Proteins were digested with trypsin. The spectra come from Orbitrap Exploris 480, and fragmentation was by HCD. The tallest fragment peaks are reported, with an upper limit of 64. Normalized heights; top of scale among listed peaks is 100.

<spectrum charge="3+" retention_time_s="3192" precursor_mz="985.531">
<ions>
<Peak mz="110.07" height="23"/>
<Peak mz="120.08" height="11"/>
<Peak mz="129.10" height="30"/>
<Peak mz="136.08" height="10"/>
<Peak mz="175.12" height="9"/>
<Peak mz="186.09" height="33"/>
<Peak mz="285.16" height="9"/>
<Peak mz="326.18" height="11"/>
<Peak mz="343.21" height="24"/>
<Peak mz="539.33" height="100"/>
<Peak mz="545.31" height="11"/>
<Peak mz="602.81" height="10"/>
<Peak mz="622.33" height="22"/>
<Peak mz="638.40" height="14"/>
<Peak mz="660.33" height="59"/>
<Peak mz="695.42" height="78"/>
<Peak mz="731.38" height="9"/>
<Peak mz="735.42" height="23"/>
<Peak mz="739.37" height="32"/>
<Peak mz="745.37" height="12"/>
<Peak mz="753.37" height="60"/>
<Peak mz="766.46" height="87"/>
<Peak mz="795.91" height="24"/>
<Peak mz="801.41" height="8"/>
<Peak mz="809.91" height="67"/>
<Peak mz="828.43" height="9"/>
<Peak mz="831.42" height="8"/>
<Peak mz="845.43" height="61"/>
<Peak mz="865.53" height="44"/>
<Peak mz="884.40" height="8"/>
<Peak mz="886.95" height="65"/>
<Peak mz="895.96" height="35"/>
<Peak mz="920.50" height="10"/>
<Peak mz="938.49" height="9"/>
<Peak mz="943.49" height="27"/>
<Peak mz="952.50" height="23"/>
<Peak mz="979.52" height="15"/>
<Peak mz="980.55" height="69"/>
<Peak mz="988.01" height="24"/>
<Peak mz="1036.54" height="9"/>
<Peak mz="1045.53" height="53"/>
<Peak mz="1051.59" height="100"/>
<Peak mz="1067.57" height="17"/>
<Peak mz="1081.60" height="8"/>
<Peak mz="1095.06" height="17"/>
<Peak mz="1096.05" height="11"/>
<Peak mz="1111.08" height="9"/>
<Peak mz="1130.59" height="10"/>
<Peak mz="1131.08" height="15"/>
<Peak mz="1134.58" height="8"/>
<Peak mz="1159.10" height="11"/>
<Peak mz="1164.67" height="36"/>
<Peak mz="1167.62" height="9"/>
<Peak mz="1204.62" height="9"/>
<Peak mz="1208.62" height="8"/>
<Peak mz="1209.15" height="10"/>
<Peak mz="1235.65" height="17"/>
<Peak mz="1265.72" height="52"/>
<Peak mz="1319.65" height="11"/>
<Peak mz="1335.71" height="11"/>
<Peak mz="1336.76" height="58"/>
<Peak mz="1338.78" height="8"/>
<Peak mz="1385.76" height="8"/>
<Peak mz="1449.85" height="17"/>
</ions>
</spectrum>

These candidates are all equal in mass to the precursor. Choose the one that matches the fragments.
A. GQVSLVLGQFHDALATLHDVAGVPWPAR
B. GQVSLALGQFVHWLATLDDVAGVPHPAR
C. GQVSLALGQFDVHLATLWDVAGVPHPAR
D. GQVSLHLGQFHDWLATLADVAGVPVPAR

D (GQVSLHLGQFHDWLATLADVAGVPVPAR). Number of matched b and y ions: 9 for A, 6 for B, 8 for C and 34 for D.

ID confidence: 99%
Assignments: 110.07 (H immonium), 120.08 (F immonium), 175.12 (y1), 186.09 (b2), 285.16 (b3), 326.18 (y3-NH3), 343.21 (y3), 539.33 (y5), 602.81 (b11++), 622.33 (b6), 638.40 (y6), 660.33 (b12++), 695.42 (y7), 735.42 (b7), 753.37 (b13++), 766.46 (y8), 809.91 (b14++), 845.43 (b15++), 865.53 (y9), 886.95 (b16-H2O++), 895.96 (b16++), 920.50 (b9), 943.49 (b17-H2O++), 952.50 (b17++), 979.52 (prec-H2O+++), 980.55 (y10), 988.01 (b18++), 1045.53 (b19++), 1051.59 (y11), 1067.57 (b10), 1095.06 (b20++), 1164.67 (y12), 1204.62 (b11), 1208.62 (b23++), 1235.65 (y23++), 1265.72 (y13), 1319.65 (b12), 1335.71 (y25++), 1336.76 (y14), 1449.85 (y15)